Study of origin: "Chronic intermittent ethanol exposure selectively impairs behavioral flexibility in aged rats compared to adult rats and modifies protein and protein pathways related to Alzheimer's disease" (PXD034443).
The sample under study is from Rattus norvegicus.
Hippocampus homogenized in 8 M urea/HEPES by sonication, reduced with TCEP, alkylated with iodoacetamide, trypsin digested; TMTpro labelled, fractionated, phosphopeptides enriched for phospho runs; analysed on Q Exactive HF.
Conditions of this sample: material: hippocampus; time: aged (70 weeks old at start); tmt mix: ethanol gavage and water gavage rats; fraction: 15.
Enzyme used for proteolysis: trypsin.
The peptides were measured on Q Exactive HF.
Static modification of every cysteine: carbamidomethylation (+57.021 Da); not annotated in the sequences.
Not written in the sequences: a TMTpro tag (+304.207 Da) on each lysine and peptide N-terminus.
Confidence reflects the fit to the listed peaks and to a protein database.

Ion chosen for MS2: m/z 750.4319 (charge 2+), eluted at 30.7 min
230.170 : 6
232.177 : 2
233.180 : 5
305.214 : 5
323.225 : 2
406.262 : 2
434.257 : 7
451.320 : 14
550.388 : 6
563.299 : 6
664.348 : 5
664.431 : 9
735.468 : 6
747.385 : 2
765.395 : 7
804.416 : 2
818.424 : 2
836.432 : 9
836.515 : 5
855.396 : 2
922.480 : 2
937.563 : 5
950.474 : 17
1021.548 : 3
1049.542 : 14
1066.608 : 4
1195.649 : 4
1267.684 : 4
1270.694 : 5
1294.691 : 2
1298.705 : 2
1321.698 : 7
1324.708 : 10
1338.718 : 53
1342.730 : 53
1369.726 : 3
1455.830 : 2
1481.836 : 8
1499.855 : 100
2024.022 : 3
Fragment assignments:
  1499.855 p+
  950.474 b6+
  451.320 y1+
  1049.542 b7+
  836.432 b5+
  664.431 y3+
  434.257 b1+
  765.395 b4+
  550.388 y2+
  735.468 y4+
  563.299 b2+
  664.348 b3+
  836.515 y5+
  937.563 y6+
  305.214 cleaved tag
  1066.608 y7+
  1021.548 a7+
  818.424 b5-H2O+
  922.480 a6+
  747.385 b4-H2O+
  406.262 a1+
Call: EETTANVK
Match probability: 0.99
Modifications: only the fixed ones
Precursor error: +0.3 ppm
Intensity explained: 57%
Cleavages seen: 7 of 7
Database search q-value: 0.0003
Stretches of unproven order: none